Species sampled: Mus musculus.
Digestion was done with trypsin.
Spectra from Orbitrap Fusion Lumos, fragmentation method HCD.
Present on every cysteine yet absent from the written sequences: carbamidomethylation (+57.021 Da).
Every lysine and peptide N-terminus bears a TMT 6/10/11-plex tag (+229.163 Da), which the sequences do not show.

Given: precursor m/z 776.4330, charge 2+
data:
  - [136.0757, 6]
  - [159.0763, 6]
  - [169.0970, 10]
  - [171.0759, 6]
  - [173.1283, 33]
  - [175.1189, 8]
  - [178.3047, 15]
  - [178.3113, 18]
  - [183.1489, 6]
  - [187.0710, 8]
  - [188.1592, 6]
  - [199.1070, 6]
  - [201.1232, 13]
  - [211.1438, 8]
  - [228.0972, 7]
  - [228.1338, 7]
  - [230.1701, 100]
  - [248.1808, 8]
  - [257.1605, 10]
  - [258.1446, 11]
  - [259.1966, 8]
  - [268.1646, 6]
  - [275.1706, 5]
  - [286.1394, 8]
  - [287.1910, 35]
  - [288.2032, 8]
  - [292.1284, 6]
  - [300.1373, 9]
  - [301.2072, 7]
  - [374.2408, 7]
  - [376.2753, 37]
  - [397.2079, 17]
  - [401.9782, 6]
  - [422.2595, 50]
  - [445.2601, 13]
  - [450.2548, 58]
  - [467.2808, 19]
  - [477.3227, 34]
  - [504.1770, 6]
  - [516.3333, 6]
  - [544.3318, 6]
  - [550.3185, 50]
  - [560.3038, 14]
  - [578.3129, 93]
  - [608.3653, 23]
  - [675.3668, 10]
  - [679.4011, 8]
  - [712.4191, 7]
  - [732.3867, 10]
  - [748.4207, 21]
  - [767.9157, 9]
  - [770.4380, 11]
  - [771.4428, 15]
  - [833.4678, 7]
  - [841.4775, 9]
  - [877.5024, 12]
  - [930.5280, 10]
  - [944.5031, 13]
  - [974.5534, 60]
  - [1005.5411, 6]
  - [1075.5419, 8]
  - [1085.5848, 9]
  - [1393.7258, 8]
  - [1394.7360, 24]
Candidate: GYQPTPAMTK (confident, 99%)
Monoisotopic mass: 1550.8532 Da; Cleavages seen: 8 of 9; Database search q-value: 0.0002; Protein's organism: Mus musculus; Neutral mass: 1550.851 Da
Interpreted peaks: imm. Y at 136.0757 | int PA at 169.0970 | int PT at 199.1070 | tag ion at 230.1701 | a1 at 259.1966 | b1 at 287.1910 | int YQ at 292.1284 | int PAM at 300.1373 | y1 at 376.2753 | a2 at 422.2595 | b2 at 450.2548 | y2 at 477.3227 | a3 at 550.3185 | b3-18 at 560.3038 | b3 at 578.3129 | y3 at 608.3653 | b4 at 675.3668 | y4 at 679.4011 | p-17^2+ at 767.9157 | y6 at 877.5024 | b7 at 944.5031 | y7 at 974.5534 | b8 at 1075.5419 | y8-17 at 1085.5848